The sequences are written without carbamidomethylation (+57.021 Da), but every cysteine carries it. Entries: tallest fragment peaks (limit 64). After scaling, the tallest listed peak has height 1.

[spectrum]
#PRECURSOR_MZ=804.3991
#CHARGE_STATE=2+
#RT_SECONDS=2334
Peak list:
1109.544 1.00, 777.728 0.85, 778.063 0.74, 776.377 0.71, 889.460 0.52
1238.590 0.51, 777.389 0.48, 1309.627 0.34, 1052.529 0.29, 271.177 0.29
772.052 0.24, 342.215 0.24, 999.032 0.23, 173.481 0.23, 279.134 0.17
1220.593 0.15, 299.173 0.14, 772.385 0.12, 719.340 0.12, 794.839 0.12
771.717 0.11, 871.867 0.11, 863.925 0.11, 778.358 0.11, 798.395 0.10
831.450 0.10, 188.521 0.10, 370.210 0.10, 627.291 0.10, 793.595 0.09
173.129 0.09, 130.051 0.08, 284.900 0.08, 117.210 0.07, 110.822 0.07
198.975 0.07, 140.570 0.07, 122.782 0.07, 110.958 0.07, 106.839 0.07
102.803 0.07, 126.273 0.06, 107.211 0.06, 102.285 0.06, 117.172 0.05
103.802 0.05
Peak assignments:
271.177	a4
299.173	b4
342.215	a5
370.210	b5
719.340	b8
776.377	y7
889.460	y8
1052.529	y9
1109.544	y10
1220.593	y11-H2O
1238.590	y11
1309.627	y12
Assignment: AGGLAEGYLGNEELSK
Estimated probability: 90%
Close rivals: none
Mods: none
Precursor error: -0.1 ppm
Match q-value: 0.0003
Order not shown by the fragments: A1-L4, G10-K16

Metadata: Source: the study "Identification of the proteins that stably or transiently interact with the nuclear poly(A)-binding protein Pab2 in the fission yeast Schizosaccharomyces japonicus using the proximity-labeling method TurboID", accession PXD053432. Species sampled: Schizosaccharomyces japonicus. Experimental condition: material: vegetative cells; genotype: Pab2-TurboID fusion; treatment: bait: Pab2-TurboID proximity labeling; extract: streptavidin enrichment of biotinylated proteins. enzyme=trypsin. The spectra come from Orbitrap Fusion, and fragmentation was by HCD.